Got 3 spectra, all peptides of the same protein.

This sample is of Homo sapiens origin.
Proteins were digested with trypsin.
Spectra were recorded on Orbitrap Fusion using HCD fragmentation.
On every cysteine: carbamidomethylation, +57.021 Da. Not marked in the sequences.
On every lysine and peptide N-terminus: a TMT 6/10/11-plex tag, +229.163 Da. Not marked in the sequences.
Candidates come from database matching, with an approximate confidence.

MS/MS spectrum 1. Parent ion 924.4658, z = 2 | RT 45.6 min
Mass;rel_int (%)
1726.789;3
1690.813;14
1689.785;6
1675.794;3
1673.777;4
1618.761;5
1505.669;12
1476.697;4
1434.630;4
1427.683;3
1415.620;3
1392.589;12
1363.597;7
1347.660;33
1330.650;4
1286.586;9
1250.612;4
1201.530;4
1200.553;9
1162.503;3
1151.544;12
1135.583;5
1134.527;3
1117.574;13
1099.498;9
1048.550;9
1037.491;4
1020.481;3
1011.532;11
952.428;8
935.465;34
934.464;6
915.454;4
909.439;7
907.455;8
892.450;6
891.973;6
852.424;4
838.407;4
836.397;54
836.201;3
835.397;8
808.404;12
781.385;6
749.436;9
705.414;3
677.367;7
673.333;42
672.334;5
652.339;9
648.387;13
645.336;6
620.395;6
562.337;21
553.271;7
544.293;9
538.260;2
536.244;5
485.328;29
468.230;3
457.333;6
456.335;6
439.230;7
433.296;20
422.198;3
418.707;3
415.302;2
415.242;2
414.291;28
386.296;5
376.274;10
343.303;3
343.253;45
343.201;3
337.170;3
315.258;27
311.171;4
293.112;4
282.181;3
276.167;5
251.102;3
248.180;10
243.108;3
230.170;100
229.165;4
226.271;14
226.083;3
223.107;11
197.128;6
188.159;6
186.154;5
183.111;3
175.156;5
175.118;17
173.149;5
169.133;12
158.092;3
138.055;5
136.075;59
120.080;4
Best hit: LAAYTFDCDEGK, 0.99
Peak identities:
120.080  Imm-F
136.075  Imm-Y
230.170  cleaved tag
315.258  a1+
343.253  b1+
376.274  y1+
386.296  a2+
414.291  b2+
433.296  y2+
457.333  a3+
485.328  b3+
562.337  y3+
620.395  a4+
648.387  b4+
677.367  y4+
749.436  b5+
915.454  precursor-H2O++
952.428  y6+
1011.532  b7+
1099.498  y7+
1200.553  y8+
1286.586  b9+
1363.597  y9+
1415.620  b10+
1434.630  y10+
1505.669  y11+

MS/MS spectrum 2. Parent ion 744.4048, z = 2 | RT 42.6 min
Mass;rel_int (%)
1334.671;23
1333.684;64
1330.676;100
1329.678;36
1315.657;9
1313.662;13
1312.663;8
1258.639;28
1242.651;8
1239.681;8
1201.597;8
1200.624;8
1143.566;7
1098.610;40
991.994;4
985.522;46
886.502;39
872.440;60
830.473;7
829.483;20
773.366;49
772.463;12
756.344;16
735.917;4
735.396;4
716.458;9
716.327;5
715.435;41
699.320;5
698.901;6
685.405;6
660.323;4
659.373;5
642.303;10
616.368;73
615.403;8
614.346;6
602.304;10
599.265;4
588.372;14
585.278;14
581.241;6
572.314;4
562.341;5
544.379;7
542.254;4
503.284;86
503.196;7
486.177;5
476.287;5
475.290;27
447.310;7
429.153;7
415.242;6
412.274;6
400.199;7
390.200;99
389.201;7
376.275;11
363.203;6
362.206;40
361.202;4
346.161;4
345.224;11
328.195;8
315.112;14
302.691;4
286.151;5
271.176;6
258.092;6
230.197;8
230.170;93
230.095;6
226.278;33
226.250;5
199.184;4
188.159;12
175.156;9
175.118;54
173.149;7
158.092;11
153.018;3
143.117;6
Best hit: CLIVGGGPCGLR, 0.99
Peak identities:
158.092  y1-NH3+
175.118  y1+
230.095  internal PC-CO
230.170  cleaved tag
258.092  internal PC
271.176  y2-NH3+
315.112  internal GPC
328.195  y3-NH3+
345.224  y3+
362.206  a1+
390.200  b1+
475.290  a2+
503.284  b2+
585.278  y5-NH3+
588.372  a3+
602.304  y5+
616.368  b3+
642.303  y6-NH3+
699.320  y7-NH3+
715.435  b4+
735.396  precursor-H2O++
756.344  y8-NH3+
772.463  b5+
773.366  y8+
829.483  b6+
872.440  y9+
886.502  b7+
985.522  y10+
1098.610  y11+

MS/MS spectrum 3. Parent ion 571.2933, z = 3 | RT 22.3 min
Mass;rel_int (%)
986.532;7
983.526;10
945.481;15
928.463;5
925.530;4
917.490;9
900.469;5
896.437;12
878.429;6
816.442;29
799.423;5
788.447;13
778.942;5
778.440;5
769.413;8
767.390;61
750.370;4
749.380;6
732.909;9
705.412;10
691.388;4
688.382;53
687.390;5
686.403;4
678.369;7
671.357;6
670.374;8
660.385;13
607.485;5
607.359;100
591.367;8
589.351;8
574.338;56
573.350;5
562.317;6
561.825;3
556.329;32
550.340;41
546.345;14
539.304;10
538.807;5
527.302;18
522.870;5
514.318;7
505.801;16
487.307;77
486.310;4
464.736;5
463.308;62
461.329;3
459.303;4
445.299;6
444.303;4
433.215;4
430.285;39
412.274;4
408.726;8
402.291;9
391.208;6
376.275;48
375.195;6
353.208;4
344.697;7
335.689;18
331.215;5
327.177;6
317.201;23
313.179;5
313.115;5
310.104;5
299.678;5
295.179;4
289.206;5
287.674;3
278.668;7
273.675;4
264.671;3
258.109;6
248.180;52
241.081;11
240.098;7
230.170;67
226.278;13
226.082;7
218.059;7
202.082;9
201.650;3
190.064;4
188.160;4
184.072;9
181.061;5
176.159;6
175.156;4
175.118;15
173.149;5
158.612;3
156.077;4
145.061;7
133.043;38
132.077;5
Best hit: SLGSNQECGSSK, 0.99
Peak identities:
133.043  Imm-C(cam)
145.061  internal GS
184.072  internal SN-H2O
190.064  internal CG-CO
202.082  internal SN
218.059  internal CG
230.170  cleaved tag
240.098  internal QE-H2O
258.109  internal QE
289.206  a1+
295.179  y4-H2O++
317.201  b1+
375.195  y5-H2O++
376.275  y1+
402.291  a2+
412.274  b2-H2O+
430.285  b2+
445.299  y2-H2O+
463.308  y2+
487.307  b3+
546.345  a4+
550.340  y3+
556.329  b4-H2O+
574.338  b4+
589.351  y4-H2O+
607.359  y4+
660.385  a5+
670.374  b5-H2O+
671.357  b5-NH3+
688.382  b5+
749.380  y5-H2O+
750.370  y5-NH3+
767.390  y5+
788.447  a6+
816.442  b6+
878.429  y6-H2O+
896.437  y6+
917.490  a7+
928.463  b7-NH3+
945.481  b7+

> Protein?
[F-actin]-monooxygenase MICAL2 (MICAL2, O94851).